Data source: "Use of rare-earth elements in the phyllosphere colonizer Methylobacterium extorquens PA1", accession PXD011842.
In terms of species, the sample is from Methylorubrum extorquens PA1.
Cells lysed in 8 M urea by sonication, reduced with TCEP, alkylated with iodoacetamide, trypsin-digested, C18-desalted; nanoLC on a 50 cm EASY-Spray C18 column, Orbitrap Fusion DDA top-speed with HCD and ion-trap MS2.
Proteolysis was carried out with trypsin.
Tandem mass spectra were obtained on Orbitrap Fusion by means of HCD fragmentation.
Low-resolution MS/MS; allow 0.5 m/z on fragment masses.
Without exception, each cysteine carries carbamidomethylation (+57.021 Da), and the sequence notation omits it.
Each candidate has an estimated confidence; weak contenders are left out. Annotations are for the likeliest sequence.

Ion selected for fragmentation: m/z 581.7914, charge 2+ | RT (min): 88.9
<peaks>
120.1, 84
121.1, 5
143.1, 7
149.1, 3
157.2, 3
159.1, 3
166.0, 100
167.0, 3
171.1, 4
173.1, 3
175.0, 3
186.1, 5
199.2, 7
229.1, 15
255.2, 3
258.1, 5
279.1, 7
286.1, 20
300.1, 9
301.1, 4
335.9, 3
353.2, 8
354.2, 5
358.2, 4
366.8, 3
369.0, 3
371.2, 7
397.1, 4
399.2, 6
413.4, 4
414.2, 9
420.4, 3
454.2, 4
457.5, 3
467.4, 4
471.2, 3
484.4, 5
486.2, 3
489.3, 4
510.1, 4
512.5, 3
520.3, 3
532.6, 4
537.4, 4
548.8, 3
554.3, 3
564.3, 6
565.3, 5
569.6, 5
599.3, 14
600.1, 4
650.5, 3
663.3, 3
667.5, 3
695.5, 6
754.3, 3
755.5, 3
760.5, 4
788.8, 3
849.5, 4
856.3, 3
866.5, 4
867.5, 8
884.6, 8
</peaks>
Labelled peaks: [(166.0, "y1 +F"), (279.1, "y2 +L"), (564.3, "y5 +IDG"), (229.1, "b2 +LD"), (300.1, "b3 +A"), (414.2, "b4 +N"), (471.2, "b5 +G"), (599.3, "b6 +Q"), (884.6, "b9 +IDG"), (397.1, "b4-NH3"), (454.2, "b5-NH3"), (120.1, "immonium F"), (600.1, "b6 isotope")]
Match: LDANGQIDGLF (high)
Formula: C51H79N13O18
Intensity explained: 55%
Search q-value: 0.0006
Species: Methylorubrum extorquens
Residues whose order the peaks leave open: L1-D2, I7-G9